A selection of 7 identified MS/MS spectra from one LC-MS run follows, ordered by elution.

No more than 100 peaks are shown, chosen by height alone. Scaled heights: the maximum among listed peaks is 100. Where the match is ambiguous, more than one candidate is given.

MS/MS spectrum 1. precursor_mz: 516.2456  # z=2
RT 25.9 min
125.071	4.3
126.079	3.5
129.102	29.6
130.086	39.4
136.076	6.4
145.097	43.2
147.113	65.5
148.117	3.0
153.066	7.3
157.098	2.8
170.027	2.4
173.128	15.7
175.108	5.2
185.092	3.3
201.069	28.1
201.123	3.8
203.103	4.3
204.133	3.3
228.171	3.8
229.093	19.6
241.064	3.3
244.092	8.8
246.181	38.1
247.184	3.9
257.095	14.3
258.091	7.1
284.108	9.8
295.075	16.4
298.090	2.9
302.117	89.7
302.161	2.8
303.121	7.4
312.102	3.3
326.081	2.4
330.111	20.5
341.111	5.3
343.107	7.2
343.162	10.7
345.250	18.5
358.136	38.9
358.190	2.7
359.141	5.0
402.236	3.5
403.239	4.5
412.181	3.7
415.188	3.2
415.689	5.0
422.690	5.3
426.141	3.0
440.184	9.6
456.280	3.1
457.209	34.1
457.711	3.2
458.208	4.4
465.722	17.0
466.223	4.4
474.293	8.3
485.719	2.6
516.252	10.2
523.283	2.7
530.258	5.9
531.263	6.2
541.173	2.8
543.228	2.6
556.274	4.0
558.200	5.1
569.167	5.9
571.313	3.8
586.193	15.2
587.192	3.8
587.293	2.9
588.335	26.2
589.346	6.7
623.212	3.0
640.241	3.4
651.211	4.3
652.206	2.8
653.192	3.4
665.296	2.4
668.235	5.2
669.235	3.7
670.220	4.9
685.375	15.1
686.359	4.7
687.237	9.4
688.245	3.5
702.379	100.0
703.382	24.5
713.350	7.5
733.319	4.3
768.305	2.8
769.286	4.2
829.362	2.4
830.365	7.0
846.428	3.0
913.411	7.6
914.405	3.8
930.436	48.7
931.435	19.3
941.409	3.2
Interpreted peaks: 129.102 y1-H2O, 130.086 y1-NH3, 147.113 y1, 148.117 y1 13C, 228.171 y2-H2O, 229.093 internal NN, 244.092 internal NE, 246.181 y2, 247.184 y2 13C, 302.117 a2, 303.121 a2 13C, 312.102 b2-H2O, 330.111 b2, 343.107 internal C[+125.0477]N, 343.162 internal NEV, 345.250 y3, 358.136 internal NNE, 359.141 internal NNE 13C, 426.141 b3-H2O, 456.280 y4-H2O, 457.209 y7-NH3²⁺, 457.711 y7-NH3²⁺ 13C, 465.722 y7²⁺, 466.223 y7²⁺ 13C, 474.293 y4, 541.173 b4-NH3, 558.200 b4, 571.313 y5-NH3, 586.193 internal C[+125.0477]NNE, 587.192 internal C[+125.0477]NNE 13C, 588.335 y5, 670.220 b5-NH3, 687.237 b5, 688.245 b5 13C, 702.379 y6, 703.382 y6 13C, 768.305 b6-H2O, 769.286 b6-NH3, 913.411 y7-NH3, 930.436 y7, 931.435 y7 13C
Likeliest peptide: TC[+125.0477]NNEVVK [very likely]
Protein: Mediator of RNA polymerase II transcription subunit 6 (MED6, O75586)

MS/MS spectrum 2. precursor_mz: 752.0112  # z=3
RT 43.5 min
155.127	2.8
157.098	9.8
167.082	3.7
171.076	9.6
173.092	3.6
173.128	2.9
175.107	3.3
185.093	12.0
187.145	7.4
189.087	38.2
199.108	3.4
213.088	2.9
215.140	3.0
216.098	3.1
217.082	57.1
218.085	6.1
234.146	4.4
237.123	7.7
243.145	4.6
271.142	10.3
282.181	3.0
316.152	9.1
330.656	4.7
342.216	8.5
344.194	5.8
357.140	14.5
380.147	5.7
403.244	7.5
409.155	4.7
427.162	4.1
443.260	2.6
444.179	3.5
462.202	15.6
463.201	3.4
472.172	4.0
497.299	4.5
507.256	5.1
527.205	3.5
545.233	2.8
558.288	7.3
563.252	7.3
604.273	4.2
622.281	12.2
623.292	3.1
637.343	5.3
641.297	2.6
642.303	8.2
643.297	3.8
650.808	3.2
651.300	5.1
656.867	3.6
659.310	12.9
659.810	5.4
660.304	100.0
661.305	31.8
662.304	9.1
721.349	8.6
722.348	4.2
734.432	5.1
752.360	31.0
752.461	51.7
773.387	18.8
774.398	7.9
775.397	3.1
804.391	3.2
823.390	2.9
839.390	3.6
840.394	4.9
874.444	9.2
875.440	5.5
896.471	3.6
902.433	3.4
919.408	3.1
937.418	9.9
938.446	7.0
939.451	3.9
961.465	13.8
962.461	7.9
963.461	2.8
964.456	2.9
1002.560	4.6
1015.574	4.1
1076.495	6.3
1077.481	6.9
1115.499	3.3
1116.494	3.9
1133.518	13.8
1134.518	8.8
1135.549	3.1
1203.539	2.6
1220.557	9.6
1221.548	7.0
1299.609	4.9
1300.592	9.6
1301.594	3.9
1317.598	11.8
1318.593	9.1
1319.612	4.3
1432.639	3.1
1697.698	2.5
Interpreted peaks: 157.098 internal PS-CO, 167.082 internal PS-H2O, 185.093 internal PS, 187.145 internal TL-CO, 189.087 a2, 199.108 internal PT, 213.088 internal DP, 215.140 internal TL, 217.082 b2, 218.085 b2 13C, 234.146 y2, 316.152 b3, 330.656 y5²⁺, 342.216 internal VK[+114.0429], 344.194 internal K[+114.0429]T, 357.140 internal DPSG, 380.147 internal TYD, 409.155 internal PTC[+125.0477]-H2O, 427.162 internal PTC[+125.0477], 443.260 internal VK[+114.0429]T, 462.202 y3, 507.256 internal K[+114.0429]TY, 545.233 y4-H2O, 558.288 b4, 563.252 y4, 622.281 internal K[+114.0429]TYD, 642.303 b5-NH3, 659.310 y12²⁺, 659.810 y12²⁺ 13C, 660.304 y5, 661.305 y5 13C, 662.304 y5 13C2, 773.387 y6, 804.391 b6-H2O, 874.444 y7, 875.440 y7 13C, 919.408 b7-H2O, 937.418 b7, 961.465 y8, 962.461 y8 13C, 963.461 y8 13C2, 964.456 y8 13C3, 1076.495 y9, 1115.499 y10-H2O, 1116.494 y10-NH3, 1133.518 y10, 1134.518 y10 13C, 1203.539 y11-NH3, 1220.557 y11, 1299.609 y12-H2O, 1300.592 y12-NH3, 1301.594 y12-NH3 13C, 1317.598 y12, 1318.593 y12 13C, 1432.639 y13
Likeliest peptide: SEVK[+114.0429]TYDPSGDSTLPTC[+125.0477]SK [very likely]
Protein: Nucleolar protein 58 (NOP58, Q9Y2X3)

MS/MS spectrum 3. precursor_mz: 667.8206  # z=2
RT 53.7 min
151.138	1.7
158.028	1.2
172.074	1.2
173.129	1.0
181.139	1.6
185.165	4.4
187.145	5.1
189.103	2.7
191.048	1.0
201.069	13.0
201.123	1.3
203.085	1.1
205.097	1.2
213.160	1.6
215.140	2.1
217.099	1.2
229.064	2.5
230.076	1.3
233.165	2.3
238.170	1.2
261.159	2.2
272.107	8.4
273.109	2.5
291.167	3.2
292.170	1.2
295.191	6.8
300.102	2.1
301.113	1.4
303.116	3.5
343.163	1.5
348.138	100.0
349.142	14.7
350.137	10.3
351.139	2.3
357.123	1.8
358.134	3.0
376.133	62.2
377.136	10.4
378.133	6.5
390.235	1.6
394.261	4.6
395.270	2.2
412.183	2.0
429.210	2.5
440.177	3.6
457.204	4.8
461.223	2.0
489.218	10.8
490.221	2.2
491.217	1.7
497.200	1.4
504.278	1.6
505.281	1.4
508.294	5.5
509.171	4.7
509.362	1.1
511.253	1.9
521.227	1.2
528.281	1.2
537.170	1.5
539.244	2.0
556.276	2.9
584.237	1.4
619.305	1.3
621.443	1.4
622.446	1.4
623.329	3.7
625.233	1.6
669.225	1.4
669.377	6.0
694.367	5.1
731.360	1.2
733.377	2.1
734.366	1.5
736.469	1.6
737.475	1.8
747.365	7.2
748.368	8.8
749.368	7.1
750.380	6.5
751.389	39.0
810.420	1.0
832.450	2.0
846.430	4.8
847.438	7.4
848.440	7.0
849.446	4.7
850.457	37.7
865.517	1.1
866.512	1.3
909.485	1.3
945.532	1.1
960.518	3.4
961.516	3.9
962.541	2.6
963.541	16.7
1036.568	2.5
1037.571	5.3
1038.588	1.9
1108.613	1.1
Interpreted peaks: 185.165 internal IV-CO, 201.069 a1, 213.160 internal IV, 230.076 internal DN, 233.165 internal FI-CO, 261.159 internal FI, 291.167 y3, 292.170 y3 13C, 301.113 internal ADN, 343.163 internal VGAD, 348.138 a2, 349.142 a2 13C, 358.134 internal GADN, 376.133 b2, 377.136 b2 13C, 390.235 y4, 461.223 a3, 489.218 b3, 490.221 b3 13C, 504.278 y5, 619.305 y6, 747.365 y8, 846.430 y9
Likeliest peptide: C[+125.0477]FIVGADNVGSK [very likely]

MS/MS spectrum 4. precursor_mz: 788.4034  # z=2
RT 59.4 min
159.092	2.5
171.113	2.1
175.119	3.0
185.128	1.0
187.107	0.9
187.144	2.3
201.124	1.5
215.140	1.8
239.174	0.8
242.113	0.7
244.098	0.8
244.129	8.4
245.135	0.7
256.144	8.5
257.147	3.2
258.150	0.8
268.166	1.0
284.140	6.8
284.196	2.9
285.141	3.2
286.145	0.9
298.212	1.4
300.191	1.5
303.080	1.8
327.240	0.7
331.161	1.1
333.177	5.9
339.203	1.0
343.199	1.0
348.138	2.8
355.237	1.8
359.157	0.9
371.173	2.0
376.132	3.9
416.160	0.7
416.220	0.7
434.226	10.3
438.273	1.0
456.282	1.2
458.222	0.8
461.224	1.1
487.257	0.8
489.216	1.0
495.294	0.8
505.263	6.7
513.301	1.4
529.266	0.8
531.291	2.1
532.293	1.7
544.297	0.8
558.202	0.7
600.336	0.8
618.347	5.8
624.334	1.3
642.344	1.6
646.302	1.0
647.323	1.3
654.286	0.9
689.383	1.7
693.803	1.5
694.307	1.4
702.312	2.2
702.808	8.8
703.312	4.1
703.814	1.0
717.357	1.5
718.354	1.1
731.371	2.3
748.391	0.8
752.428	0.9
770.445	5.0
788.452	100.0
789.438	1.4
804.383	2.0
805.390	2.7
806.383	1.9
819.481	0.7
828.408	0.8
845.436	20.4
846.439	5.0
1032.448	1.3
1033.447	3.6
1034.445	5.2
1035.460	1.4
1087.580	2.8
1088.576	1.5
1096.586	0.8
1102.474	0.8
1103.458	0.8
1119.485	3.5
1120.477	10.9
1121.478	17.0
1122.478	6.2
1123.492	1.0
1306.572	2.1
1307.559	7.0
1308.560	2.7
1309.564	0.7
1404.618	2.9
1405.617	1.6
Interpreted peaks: 175.119 y1, 348.138 a2, 376.132 b2, 461.224 a3, 489.216 b3, 544.297 y8²⁺, 647.323 y5, 731.371 y6-NH3, 748.391 y6, 828.408 b5, 845.436 y7, 846.439 y7 13C, 1087.580 y8, 1088.576 y8 13C
Likeliest peptide: C[+125.0477]FIK[+114.0429]PTETLER [very likely]
Protein: Protein CLEC16A (CLEC16A, Q2KHT3)

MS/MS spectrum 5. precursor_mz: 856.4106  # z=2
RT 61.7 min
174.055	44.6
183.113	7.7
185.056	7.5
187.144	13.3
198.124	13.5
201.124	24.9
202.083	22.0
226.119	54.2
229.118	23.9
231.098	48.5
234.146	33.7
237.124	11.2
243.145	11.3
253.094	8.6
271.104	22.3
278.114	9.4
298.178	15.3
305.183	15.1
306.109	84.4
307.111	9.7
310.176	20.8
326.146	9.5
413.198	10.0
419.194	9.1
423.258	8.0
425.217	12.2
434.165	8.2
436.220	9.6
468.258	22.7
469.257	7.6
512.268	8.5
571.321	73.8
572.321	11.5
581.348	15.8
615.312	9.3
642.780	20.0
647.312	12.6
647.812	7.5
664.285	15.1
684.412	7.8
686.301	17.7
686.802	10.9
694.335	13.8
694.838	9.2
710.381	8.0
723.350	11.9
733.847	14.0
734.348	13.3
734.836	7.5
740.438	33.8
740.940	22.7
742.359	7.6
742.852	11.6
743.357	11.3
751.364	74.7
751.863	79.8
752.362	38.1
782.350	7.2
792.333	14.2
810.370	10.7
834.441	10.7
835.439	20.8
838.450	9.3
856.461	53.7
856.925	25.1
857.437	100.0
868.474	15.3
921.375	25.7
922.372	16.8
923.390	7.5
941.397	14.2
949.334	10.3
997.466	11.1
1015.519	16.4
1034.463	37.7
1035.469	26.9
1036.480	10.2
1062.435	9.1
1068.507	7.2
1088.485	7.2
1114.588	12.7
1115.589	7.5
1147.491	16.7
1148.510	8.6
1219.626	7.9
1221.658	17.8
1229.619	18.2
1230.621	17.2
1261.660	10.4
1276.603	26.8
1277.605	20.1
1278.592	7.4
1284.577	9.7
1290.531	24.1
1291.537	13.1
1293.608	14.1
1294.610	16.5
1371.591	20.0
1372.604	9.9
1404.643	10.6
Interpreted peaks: 183.113 a2, 234.146 y2, 305.183 y3, 419.194 b4-NH3, 436.220 b4, 664.285 y5, 694.335 y10-NH3²⁺, 694.838 y10-NH3²⁺ 13C, 742.359 y11-H2O²⁺, 742.852 y11-NH3²⁺, 743.357 y11-NH3²⁺ 13C, 751.364 y11²⁺, 751.863 y11²⁺ 13C, 752.362 y11²⁺ 13C2, 792.333 y6, 921.375 y7, 922.372 y7 13C, 1034.463 y8, 1035.469 y8 13C, 1036.480 y8 13C2, 1276.603 b9, 1277.605 b9 13C, 1404.643 y10
Likeliest peptide: [-17.0265]-QVPQK[+114.0429]LEQC[+125.0477]MASK [very likely]
Protein: Exocyst complex component 4 (EXOC4, Q96A65)
Further peaks fit a co-eluting peptide: DLISHDEMFSDIYK (2+), giving 229.118 b2, 310.176 y2, 423.258 y3, 810.370 b7, 1290.531 b11, 1371.591 y11

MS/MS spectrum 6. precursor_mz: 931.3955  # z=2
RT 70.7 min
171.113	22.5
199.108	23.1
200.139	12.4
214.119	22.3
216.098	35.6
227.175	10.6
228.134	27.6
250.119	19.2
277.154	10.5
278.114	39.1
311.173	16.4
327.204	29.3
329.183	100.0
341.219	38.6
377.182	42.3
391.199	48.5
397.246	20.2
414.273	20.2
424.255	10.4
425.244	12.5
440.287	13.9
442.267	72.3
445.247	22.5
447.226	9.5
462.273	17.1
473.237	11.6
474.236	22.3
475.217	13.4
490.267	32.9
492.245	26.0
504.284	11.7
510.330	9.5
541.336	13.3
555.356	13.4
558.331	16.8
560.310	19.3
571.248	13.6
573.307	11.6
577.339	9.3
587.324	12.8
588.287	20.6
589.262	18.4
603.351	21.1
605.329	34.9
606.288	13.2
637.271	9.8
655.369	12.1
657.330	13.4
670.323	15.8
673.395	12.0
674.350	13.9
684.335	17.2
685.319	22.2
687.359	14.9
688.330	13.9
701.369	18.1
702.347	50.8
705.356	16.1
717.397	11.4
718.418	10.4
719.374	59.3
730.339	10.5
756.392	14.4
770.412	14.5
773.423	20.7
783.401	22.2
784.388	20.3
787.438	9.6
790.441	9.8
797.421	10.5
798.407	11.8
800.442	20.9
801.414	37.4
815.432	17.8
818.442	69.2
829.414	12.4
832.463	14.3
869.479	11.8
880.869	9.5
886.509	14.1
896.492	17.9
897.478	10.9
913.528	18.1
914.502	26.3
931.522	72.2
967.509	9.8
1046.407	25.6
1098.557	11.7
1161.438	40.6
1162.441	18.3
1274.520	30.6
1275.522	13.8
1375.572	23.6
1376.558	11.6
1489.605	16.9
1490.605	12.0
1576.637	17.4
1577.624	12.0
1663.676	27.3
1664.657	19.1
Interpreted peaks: 171.113 a2, 199.108 b2, 637.271 y4, 880.869 y14²⁺, 1046.407 y7, 1161.438 y8, 1162.441 y8 13C, 1274.520 y9, 1275.522 y9 13C, 1375.572 y10, 1489.605 y11, 1490.605 y11 13C, 1576.637 y12, 1663.676 y13
Likeliest peptide: TPSSNTLDDYMSC[+125.0477]FR [very likely]
Protein: Dual specificity protein kinase TTK (TTK, P33981)

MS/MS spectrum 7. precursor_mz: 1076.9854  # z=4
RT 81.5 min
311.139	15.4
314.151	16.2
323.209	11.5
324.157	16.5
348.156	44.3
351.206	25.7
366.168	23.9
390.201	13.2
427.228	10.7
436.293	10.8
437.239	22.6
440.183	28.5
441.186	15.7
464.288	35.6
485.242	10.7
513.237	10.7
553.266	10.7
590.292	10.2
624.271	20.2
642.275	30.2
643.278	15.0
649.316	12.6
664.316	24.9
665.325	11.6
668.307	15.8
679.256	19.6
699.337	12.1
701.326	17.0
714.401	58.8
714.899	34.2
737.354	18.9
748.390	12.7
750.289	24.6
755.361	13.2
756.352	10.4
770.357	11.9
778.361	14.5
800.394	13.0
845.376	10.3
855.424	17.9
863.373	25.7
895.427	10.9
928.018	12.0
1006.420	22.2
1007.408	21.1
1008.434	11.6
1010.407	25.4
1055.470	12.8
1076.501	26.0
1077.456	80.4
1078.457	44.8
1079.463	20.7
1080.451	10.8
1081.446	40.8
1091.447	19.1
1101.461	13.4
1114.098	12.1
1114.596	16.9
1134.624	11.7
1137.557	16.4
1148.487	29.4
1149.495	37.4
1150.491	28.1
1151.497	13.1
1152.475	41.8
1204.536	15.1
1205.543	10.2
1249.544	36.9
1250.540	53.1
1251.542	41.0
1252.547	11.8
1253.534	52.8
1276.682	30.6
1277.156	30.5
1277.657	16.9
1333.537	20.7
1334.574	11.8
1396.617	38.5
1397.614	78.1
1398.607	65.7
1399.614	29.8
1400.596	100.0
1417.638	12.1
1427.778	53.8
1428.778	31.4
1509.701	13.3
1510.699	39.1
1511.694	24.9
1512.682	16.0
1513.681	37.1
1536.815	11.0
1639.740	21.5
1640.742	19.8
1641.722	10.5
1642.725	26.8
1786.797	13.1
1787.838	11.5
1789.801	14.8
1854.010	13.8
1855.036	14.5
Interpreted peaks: 427.228 y4-H2O, 679.256 b6, 750.289 b7, 845.376 b8-H2O, 863.373 b8, 1091.447 b9, 1204.536 b10, 1205.543 b10 13C, 1333.537 b11, 1400.596 y14-NH3, 1417.638 y14, 1641.722 y15-H2O, 1642.725 y15-NH3, 1789.801 y16-NH3
Likeliest peptide: ADDTFEALC[+125.0477]IEPFSSPPELPDVM[+15.9949]K[+114.0429]PQDSGSSANEQAVQ [very likely]
Protein: Elongin-B (ELOB, Q15370)

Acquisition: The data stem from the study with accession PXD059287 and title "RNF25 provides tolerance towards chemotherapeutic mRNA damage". The sample is from Homo sapiens. Digest: trypsin. Acquisition: HCD on Q Exactive Plus.